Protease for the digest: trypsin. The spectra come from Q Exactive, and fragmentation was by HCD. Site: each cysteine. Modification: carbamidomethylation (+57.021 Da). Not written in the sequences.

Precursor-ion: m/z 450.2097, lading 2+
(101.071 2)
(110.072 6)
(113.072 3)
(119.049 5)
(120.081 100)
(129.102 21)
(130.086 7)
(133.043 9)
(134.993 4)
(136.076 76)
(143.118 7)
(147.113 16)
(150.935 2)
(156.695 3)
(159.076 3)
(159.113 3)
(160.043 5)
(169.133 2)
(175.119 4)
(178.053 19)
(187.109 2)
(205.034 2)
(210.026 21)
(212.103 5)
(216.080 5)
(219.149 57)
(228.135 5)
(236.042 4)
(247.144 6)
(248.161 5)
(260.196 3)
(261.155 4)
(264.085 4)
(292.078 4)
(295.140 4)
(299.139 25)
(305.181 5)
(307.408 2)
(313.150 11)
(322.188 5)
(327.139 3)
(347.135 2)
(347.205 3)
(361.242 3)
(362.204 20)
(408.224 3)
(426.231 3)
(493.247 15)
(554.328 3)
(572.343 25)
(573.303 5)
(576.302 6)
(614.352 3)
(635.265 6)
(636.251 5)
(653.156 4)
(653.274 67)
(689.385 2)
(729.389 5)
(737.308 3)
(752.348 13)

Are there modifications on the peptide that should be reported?
No modifications to list.

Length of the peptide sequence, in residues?
It has 8 residues.

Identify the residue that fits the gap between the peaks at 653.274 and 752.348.
With a residue mass of 99.068, valine (V) matches the gap of 99.074.

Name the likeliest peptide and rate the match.
FVCMGGTK (0.99)

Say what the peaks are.
147.11 y1, 248.16 y2, 305.18 y3, 362.20 y4, 493.25 y5, 653.27 y6, 327.14 y6²⁺, 752.35 y7, 247.14 b2, 129.10 y1-H2O, 130.09 y1-NH3, 635.27 y6-H2O, 636.25 y6-NH3, 219.15 a2, 159.08 int(GT), 264.09 int(CM-CO), 292.08 int(CM), 120.08 imm(F), 133.04 imm(C(cam))

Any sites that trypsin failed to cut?
It has none.

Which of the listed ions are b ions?
b2.

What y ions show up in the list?
y1, y2, y3, y4, y5, y6 and y7.